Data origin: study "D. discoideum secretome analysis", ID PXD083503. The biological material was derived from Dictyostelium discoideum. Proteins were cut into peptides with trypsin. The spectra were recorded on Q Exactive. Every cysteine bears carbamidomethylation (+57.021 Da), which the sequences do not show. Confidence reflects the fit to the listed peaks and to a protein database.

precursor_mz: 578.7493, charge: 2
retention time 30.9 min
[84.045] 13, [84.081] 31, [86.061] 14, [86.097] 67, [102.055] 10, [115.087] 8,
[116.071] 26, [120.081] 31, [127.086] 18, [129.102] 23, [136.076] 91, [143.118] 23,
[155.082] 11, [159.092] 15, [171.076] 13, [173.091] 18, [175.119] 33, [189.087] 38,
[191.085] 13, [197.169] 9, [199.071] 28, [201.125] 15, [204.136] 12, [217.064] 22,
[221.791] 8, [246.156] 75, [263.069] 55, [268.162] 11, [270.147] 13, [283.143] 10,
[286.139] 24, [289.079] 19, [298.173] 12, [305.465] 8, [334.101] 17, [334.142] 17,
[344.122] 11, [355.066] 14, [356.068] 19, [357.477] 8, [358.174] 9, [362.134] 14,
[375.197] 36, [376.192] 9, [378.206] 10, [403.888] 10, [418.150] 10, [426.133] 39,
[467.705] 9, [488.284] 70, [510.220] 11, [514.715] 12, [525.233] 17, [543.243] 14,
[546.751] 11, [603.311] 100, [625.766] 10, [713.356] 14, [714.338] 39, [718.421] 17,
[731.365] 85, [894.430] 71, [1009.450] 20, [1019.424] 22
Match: M(ox)DYQDIEAR (confidence 0.99)
Modified residues: oxidation on M1
Formula: C47H73N13O19S
Theoretical neutral mass: 1155.4866 Da
Error: -2.2 ppm
Bond coverage: 8 of 8
Protein: Lysosomal alpha-mannosidase (manA, P34098)
Precursor neutral mass: 1155.484 Da
Fragment matches: 84.045 -> E-H2O immonium | 86.097 -> L/I immonium | 102.055 -> E immonium | 136.076 -> Y immonium | 175.119 -> y1 | 199.071 -> b2-CH4SO | 246.156 -> y2 | 263.069 -> b2 | 358.174 -> y3-NH3 | 362.134 -> b3-CH4SO | 375.197 -> y3 | 426.133 -> b3 | 488.284 -> y4 | 546.751 -> p-CH4SO 2+ | 603.311 -> y5 | 713.356 -> y6-H2O | 714.338 -> y6-NH3 | 731.365 -> y6 | 894.430 -> y7 | 1009.450 -> y8